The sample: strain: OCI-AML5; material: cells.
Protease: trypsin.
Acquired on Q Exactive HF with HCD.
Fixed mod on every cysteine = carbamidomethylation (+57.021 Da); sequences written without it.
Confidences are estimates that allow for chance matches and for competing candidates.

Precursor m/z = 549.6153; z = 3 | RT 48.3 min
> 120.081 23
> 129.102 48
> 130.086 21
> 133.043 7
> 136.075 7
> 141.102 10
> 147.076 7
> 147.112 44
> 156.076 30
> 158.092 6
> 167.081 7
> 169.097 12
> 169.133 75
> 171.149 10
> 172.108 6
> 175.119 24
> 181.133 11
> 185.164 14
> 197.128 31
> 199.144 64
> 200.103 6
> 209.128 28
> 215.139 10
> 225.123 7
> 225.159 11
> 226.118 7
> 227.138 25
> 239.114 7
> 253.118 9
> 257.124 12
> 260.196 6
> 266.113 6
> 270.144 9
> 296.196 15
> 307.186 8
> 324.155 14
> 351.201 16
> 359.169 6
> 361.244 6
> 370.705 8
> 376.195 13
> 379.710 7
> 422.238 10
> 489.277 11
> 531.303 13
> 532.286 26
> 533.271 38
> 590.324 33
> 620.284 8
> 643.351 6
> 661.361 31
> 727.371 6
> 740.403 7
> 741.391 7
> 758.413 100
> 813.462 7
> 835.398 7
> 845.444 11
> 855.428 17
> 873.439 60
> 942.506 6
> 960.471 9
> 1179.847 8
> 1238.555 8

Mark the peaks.
129.10 is y(1)-H2O+, 130.09 is y(1)-NH3+, 133.04 is Imm-C(cam), 147.11 is y(1)+, 169.13 is a(2)+, 197.13 is b(2)+, 260.20 is y(2)+, 296.20 is b(3)+, 361.24 is y(3)+, 835.40 is y(7)+, 1238.56 is y(10)+

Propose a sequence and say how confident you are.
PVVICDKEDTETIK (99%)

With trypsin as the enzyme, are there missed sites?
1 skipped, after K7.